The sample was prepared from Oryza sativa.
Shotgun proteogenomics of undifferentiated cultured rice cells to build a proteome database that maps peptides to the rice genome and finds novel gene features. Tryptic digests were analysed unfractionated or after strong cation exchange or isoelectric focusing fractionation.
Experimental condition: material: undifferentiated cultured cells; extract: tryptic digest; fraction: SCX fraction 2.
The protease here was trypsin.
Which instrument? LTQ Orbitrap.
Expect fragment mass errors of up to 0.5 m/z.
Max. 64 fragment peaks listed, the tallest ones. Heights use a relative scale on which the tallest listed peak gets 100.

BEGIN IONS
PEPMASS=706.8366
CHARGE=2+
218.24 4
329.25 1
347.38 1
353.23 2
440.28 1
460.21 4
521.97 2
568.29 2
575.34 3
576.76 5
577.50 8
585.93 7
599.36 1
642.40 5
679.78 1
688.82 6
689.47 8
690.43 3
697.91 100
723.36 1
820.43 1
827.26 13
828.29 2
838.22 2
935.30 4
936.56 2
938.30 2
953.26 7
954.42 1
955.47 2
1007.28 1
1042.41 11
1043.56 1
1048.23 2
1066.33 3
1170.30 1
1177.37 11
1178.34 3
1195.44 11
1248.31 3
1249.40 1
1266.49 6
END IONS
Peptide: EIQSQHDDLEAK (confident)
Modified residues: none
Chemical formula: C58H93N17O24
Monoisotopic mass: 1411.6579 Da
Cleavages seen: 7 of 11
Species: Oryza sativa
Identified fragments: 697.91: prec-18^2+, 827.26: y7, 1195.44: b10, 1042.41: y9, 1177.37: b10-18, 953.26: b8, 576.76: y10-18^2+, 642.40: y11^2+, 935.30: b8-18, 460.21: y4, 218.24: y2, 1248.31: b11-18, 575.34: y5, 1066.33: b9, 838.22: b7, 353.23: b3-18, 568.29: b5-18, 828.29: y7 iso1, 954.42: b8 iso1, 1043.56: y9 iso1